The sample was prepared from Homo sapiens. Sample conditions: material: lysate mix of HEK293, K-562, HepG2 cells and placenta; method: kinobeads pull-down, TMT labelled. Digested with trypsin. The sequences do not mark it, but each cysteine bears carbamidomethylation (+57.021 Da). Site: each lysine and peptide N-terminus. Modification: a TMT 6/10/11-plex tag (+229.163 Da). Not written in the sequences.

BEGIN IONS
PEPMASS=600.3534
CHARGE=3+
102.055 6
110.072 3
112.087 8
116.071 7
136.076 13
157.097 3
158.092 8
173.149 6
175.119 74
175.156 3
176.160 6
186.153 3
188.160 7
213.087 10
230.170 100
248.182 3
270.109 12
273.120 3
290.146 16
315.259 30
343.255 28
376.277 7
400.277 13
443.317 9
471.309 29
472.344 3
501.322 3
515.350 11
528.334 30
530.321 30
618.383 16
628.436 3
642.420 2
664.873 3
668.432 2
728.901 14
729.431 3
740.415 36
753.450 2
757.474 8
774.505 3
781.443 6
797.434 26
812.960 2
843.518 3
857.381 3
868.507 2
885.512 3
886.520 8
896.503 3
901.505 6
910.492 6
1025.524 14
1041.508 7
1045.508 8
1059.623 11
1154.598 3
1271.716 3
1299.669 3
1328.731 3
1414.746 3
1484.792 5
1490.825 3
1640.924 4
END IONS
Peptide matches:
* LGAGPDGVEEIKR [confident]
Elemental formula: C73[13C]8H137N19[15N]2O24
Cleavages seen: 10 of 12
Protein's organism: Homo sapiens
Residues whose order the peaks leave open: P5-D6, I11-K12
Explained peaks: 175.12 y1 | 774.51 y4 | 1059.62 y7 | 530.32 y7(2+) | 1271.72 y9 | 1328.73 y10 | 664.87 y10(2+) | 728.90 y12(2+) | 343.26 b1 | 400.28 b2 | 471.31 b3 | 528.33 b4 | 740.42 b6 | 797.43 b7 | 896.50 b8 | 1154.60 b10 | 812.96 b12(2+) | 158.09 y1-17 | 515.35 y2-17 | 628.44 y3-17 | 757.47 y4-17 | 886.52 y5-17 | 315.26 a1 | 443.32 a3 | 868.51 a8 | 157.10 int GV | 213.09 int PD | 270.11 int GPD | 729.43 int EEIK | 102.06 immonium E | 112.09 immonium R-17 | 230.17 whole tag